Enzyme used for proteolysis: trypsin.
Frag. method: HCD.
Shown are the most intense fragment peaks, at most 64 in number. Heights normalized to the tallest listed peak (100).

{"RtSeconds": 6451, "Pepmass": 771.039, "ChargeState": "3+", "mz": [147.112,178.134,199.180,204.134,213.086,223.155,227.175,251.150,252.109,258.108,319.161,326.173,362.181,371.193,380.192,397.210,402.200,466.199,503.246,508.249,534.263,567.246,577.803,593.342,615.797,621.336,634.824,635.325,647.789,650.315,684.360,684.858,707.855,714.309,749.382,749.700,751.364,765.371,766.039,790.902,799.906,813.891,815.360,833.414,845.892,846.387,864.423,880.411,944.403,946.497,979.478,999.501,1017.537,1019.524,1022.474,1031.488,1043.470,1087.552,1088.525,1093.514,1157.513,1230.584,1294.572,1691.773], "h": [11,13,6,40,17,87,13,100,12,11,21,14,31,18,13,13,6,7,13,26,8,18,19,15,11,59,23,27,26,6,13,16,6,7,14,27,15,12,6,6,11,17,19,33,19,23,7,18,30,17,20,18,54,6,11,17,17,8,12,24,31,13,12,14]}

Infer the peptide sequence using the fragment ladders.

Taking the precursor at m/z 771.039 with its charge of 3+, we get a neutral mass of 2310.095 Da.

y series, read from the C-terminus, starting from water plus a proton (19.018):
y1 147.112: +128.094 = K
y2 204.134: +57.022 = G
y3 319.161: +115.027 = D
y4 466.199: +147.038 = M(+15.99)
y5 567.246: +101.047 = T
y6 714.309: +147.063 = F
y7 815.360: +101.051 = T
y8 944.403: +129.043 = E
y9 1043.470: +99.067 = V
y10 1157.513: +114.043 = N
y11 1294.572: +137.059 = H
MH+ exceeds the last y ion by 1016.53, corresponding to a stretch that the mass alone does not identify

b fragments, read from the N-terminus, starting with one proton (1.007):
b2 251.150: +250.143 = possibly H + L/I (order not shown)
b3 380.192: +129.042 = E
b4 508.249: +128.057 = Q
b5 621.336: +113.087 = L/I
b7 833.414: +212.078 = possibly D + P (order not shown)
b8 946.497: +113.083 = L/I
b9 1017.537: +71.040 = A

Putting the steps together: [gap 250.143]EQL[gap 212.078]LAHNVETFTM(+15.99)DGK. This is not a full sequence. Any L could be I.

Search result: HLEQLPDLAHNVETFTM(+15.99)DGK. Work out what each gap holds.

250.143: HL, 250.143 by calculation
212.078: PD, 212.080 by calculation
Whole peptide: calculated 2310.095 Da, measured 2310.095.

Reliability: near certain, 99%
Assignments:
| m/z | ion |
|---|---|
| 147.112 | y1 |
| 204.134 | y2 |
| 213.086 | PD internal |
| 223.155 | a2 |
| 251.150 | b2 |
| 252.109 | HN internal |
| 258.108 | EQ internal |
| 319.161 | y3 |
| 326.173 | LPD internal |
| 362.181 | b3-H2O |
| 371.193 | LEQ internal |
| 380.192 | b3 |
| 397.210 | PDLA internal |
| 402.200 | y4-CH4SO |
| 466.199 | y4 |
| 503.246 | y5-CH4SO |
| 508.249 | b4 |
| 534.263 | PDLAH internal |
| 567.246 | y5 |
| 577.803 | b10^2 |
| 593.342 | a5 |
| 621.336 | b5 |
| 634.824 | b11^2 |
| 635.325 | b11^2 13C |
| 647.789 | y11^2 |
| 650.315 | y6-CH4SO |
| 684.360 | b12^2 |
| 684.858 | b12^2 13C |
| 714.309 | y6 |
| 751.364 | y7-CH4SO |
| 813.891 | y15-CH4SO^2 |
| 815.360 | y7 |
| 833.414 | b7 |
| 845.892 | y15^2 |
| 846.387 | y15^2 13C |
| 864.423 | b15-NH3^2 |
| 944.403 | y8 |
| 946.497 | b8 |
| 979.478 | y9-CH4SO |
| 1017.537 | b9 |
| 1022.474 | y18-NH3^2 |
| 1043.470 | y9 |
| 1093.514 | y10-CH4SO |
| 1157.513 | y10 |
| 1294.572 | y11 |